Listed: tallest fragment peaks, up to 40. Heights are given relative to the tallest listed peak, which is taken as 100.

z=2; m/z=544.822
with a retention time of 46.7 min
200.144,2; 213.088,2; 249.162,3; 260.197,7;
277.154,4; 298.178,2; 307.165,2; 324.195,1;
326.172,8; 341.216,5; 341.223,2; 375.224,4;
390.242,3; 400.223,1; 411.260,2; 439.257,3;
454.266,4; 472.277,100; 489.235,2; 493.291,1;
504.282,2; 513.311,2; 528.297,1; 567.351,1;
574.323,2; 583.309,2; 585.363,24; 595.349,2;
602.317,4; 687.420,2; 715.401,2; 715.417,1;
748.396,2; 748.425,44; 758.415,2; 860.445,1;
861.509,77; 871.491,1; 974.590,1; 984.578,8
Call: INIYLPDLK (60%); or INYILPDLK (15%)
The order of two neighbouring residues is in doubt.
Measured neutral mass: 1087.629 Da
Fragment assignments (best match):
y2 260.197
y3 375.224
y4 472.277
y5 585.363
y6 748.425
y7 861.509
b3 341.216
b4 504.282
y4-H2O 454.266
y5-H2O 567.351
b3-NH3 324.195
PD internal 213.088
IY-CO internal 249.162
IY internal 277.154
LPD internal 326.172
IYL internal 390.242
LPDL internal 439.257
YLPD internal 489.235

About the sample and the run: Sample source (organism): Chryseobacterium nematophagum. Recorded for this sample: material: culture supernatant (secreted proteins); genotype: wild type; time: overnight culture; extract: TCA precipitation. Cleaved with trypsin. The measurements were made on timsTOF HT.